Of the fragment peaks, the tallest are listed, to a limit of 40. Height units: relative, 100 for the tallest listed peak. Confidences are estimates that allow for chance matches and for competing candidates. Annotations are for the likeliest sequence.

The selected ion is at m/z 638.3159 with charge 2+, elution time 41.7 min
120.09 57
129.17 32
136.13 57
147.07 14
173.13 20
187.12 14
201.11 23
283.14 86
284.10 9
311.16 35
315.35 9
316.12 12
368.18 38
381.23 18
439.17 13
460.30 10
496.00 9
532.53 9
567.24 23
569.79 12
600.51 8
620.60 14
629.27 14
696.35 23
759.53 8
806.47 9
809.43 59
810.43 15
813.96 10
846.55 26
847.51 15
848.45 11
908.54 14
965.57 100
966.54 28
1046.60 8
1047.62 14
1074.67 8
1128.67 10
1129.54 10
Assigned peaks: {"y1": 147.07, "y3": 381.23, "y5": 567.24, "y6": 696.35, "y7": 809.43, "y8": 908.54, "y9": 965.57, "y10": 1128.67, "b2": 311.16, "b3": 368.18, "b10": 1129.54, "y1-H2O": 129.17, "a2": 283.14, "a4": 439.17, "precursor-H2O 2+": 629.27, "immonium Y": 136.13, "y7 13C": 810.43, "y9 13C": 966.54}
Best candidate: FYGVLEGQ(+0.98)FSK (prob. 0.95)
PTMs: deamidation on Q8
Monoisotopic mass: 1274.6183 Da
Organism: Ruminiclostridium cellulolyticum

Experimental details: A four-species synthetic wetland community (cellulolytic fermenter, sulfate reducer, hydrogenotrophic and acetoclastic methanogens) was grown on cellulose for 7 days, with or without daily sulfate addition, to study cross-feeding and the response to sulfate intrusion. Sample conditions: organism: Ruminiclostridium cellulolyticum + Desulfovibrio vulgaris + Methanospirillum hungatei + Methanosaeta concilii; strain: H10 + Hildenborough + JF-1 + GP6; material: cells (quad-culture cell pellet); medium: modified VM medium with 10 g/L cellulose. Proteolysis: trypsin. The instrument was LTQ Orbitrap Elite, and the fragmentation method was HCD. The fragment scans are low resolution (about ±0.5 m/z).